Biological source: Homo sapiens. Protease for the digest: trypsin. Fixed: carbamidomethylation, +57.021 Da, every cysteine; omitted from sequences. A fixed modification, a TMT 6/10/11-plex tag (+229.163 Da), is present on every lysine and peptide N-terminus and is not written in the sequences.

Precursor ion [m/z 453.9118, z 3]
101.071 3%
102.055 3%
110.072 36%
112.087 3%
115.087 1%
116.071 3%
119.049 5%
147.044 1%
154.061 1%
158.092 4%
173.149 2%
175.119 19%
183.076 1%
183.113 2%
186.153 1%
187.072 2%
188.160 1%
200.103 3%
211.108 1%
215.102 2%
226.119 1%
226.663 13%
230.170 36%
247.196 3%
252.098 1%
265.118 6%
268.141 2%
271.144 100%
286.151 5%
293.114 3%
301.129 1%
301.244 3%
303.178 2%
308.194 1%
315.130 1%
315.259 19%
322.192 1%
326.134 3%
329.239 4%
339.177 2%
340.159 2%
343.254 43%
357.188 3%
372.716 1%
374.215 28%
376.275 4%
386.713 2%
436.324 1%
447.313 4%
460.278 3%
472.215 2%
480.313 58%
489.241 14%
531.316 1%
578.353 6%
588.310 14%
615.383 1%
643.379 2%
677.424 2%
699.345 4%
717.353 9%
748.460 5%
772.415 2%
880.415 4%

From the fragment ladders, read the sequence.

Given a precursor m/z of 453.9118 and a charge of 3+, the neutral mass equals 1358.714 Da.

The y ions, taken from the C-terminus, build up from water plus a proton (19.018):
y1 175.119: +156.101 = R
y2 303.178: +128.059 = Q
y3 374.215: +71.037 = A
y4 489.241: +115.026 = D
y5 588.310: +99.069 = V
y6 717.353: +129.043 = E
y7 880.415: +163.062 = Y
What remains between the final y ion and the whole peptide (MH+)? 479.31 = perhaps H + L/I, after taking off the terminal +229.16 (order unknown)

Starting from a proton (1.007), the b series reads from the N-terminus:
b1 343.254: +342.247 = L/I with the terminal +229.16
b2 480.313: +137.059 = H
b3 643.379: +163.066 = Y
b4 772.415: +129.036 = E

Peptide matched to the spectrum: LHYEVDAQR, computed mass 1358.715 Da. The masses do not tell L from I, so that choice is not read from the ladders.

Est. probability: 0.99
Assignments:
immonium Q 101.07
immonium E 102.06
immonium H 110.07
immonium R-NH3 112.09
y1-NH3 158.09
y1 175.12
internal DA 187.07
internal AQ 200.10
internal VD 215.10
cleaved tag 230.17
internal YE-CO 265.12
y2-NH3 286.15
internal YE 293.11
internal HY 301.13
y2 303.18
internal DAQ 315.13
a1 315.26
b3²⁺ 322.19
b1 343.25
y3-NH3 357.19
y3 374.22
b4²⁺ 386.71
y4-NH3 472.22
b2 480.31
y4 489.24
y5 588.31
a3 615.38
b3 643.38
y6-H2O 699.35
y6 717.35
b4 772.42
y7 880.42